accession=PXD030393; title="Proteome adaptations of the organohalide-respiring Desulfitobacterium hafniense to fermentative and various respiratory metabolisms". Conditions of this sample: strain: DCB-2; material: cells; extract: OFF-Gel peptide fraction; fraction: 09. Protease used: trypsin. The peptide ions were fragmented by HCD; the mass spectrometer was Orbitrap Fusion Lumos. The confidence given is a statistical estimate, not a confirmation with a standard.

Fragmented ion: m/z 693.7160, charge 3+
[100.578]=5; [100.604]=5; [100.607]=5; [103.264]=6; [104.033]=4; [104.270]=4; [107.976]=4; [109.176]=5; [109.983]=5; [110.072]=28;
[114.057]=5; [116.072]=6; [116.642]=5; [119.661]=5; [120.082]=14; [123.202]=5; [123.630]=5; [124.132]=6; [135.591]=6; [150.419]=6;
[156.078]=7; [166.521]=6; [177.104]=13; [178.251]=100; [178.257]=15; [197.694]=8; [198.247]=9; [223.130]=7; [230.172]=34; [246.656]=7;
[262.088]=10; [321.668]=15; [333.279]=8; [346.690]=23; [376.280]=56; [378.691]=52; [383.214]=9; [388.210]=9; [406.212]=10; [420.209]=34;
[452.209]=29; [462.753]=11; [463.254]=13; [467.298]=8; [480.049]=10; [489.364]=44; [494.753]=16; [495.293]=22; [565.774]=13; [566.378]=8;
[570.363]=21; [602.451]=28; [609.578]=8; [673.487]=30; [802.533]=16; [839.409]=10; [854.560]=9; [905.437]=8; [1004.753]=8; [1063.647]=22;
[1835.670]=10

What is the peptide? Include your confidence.
* [TMT6plex]-QHM[Oxidation]NM[Oxidation]IGGFEALLK[TMT6plex] (confidence 99%)

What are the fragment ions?
376.280: y1
378.691: b4^2+
489.364: y2
230.172: cleaved tag
673.487: y4
452.209: b5^2+
602.451: y3
110.072: imm. H
495.293: b2
1063.647: y8
802.533: y5
321.668: b3^2+
120.082: imm. F
565.774: b8^2+
839.409: b5-CH4SO
262.088: int(M[Oxidation]N)
467.298: a2

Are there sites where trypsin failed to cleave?
Missed cleavages: none.

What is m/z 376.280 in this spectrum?
m/z 376.280 corresponds to y1, i.e. the last residue (K), charge 1+.

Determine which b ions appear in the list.
b2, b3, b4, b5 and b8.